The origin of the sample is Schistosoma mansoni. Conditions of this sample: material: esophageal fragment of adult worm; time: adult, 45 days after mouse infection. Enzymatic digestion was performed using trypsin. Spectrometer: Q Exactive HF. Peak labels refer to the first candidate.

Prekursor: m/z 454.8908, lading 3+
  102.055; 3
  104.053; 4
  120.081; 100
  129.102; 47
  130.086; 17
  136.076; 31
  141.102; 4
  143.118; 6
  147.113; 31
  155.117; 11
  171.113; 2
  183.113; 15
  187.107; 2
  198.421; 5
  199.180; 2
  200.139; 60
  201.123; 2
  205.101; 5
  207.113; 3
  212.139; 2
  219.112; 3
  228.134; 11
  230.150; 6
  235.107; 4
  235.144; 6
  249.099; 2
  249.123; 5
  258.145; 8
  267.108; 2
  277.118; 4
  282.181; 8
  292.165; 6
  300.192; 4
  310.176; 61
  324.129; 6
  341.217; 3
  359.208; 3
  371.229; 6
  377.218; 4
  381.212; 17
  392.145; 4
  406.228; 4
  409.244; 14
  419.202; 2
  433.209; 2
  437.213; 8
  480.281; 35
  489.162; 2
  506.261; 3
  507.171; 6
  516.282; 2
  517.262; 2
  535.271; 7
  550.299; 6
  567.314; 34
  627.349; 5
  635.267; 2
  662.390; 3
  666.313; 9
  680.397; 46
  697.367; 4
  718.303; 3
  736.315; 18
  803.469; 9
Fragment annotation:
147.113 y1
310.176 y2
409.244 y3
480.281 y4
627.349 y5
230.150 b2
377.218 b3
506.261 b4
736.315 b6
129.102 y1-H2O
130.086 y1-NH3
292.165 y2-H2O
212.139 b2-H2O
359.208 b3-H2O
718.303 b6-H2O
143.118 internal AV-CO
171.113 internal AV
219.112 internal FA
249.123 internal FE-CO
277.118 internal FE
392.145 internal FED
433.209 internal DFAV
507.171 internal FEDD
102.055 E immonium
120.081 F immonium
136.076 Y immonium
Candidates:
1. TKFEDDFAVYK | 0.99
Precursor mass error: +0.2 ppm